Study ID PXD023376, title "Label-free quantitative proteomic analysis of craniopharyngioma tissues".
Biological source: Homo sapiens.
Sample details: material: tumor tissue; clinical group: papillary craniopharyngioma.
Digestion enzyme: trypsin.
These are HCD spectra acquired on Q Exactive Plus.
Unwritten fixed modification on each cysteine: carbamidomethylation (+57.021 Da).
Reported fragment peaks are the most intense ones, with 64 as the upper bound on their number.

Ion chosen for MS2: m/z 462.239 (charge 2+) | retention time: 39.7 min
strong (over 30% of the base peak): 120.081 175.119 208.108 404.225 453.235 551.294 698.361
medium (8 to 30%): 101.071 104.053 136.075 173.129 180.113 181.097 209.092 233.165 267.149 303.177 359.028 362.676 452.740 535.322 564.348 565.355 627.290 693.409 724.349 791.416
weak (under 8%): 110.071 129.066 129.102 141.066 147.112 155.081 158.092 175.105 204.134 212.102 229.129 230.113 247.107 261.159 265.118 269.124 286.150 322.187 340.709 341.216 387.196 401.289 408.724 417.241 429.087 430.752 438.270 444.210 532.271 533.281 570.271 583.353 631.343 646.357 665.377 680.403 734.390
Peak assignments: y1 +R = 175.119, y2 +Q = 303.177, y3 +T = 404.225, y4 +F = 551.294, y5 +F = 698.361, y1-NH3 = 158.092, y2-NH3 = 286.150, y3-NH3 = 387.196, y4-H2O = 533.281, b2-H2O = 208.108, b2-NH3 = 209.092, a1 = 101.071, p-H2O 2+ = 453.235, int(TQ-H2O) = 212.102, int(TQ) = 230.113, imm. F = 120.081
Top hit: QPFFTQR, probability 99%
Modified residues: none
Molecular formula: C43H62N12O11
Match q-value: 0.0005
Source protein: Laminin subunit alpha-4 (LAMA4, Q16363)
Location: 434-440
Organism: Homo sapiens
Neutral mass: 922.463 Da
Residues the ladder does not order: Q1-P2